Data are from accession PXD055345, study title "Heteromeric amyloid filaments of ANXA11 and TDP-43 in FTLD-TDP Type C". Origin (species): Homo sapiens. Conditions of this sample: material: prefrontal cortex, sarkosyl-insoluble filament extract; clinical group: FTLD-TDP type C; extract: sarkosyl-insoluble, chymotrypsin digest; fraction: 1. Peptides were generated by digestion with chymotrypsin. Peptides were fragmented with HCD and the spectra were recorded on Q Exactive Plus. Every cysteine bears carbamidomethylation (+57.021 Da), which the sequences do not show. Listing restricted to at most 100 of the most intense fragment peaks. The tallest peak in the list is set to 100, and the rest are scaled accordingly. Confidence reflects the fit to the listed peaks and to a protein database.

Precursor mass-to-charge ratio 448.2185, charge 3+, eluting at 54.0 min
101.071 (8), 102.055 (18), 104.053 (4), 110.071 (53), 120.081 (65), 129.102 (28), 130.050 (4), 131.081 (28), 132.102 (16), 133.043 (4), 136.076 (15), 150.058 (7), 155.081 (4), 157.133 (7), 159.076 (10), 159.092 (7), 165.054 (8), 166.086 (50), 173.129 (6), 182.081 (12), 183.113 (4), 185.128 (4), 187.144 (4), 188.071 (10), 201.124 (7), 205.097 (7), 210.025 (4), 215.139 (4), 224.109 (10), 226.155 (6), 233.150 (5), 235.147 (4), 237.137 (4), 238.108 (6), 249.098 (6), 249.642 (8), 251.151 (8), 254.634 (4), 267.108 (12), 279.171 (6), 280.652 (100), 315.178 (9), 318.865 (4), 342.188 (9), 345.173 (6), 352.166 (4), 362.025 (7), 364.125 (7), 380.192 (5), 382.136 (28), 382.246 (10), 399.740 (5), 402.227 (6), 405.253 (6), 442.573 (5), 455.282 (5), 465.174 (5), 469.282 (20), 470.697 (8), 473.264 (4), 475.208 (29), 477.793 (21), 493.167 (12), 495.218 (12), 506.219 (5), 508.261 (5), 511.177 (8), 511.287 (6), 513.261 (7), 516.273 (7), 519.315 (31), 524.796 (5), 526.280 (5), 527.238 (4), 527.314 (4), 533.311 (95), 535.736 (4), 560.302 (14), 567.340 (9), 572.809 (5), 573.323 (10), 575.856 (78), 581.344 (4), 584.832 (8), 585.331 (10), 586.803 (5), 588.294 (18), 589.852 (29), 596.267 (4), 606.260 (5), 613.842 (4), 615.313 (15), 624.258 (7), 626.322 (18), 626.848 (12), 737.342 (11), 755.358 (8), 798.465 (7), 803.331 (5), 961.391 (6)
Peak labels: 110.071 H immonium, 475.208 b4, 131.081 a2, 588.294 b5, 102.055 E immonium, 132.102 y1, 560.302 a5, 737.342 y6-H2O, 382.246 y3, 159.076 b2, 315.178 b3, 755.358 y6, 238.108 b4++, 511.287 y4, 133.043 C(cam) immonium
Match: SARCLEDEHLL
Conf.: very strong, 99%
Alternative assignments: none found
Modified residues: only the fixed ones | Precursor mass error: -0.8 ppm | Explained intensity: 19% | Cleavages seen: 7 of 10 | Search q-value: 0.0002 | From protein: Phosphatidylinositol-3,5-bisphosphate 3-phosphatase MTMR6 (MTMR6, Q9Y217) | Organism: Homo sapiens | Precursor neutral mass: 1341.634 Da | Residues the ladder does not order: S1-A2, E6-D7, H9-L10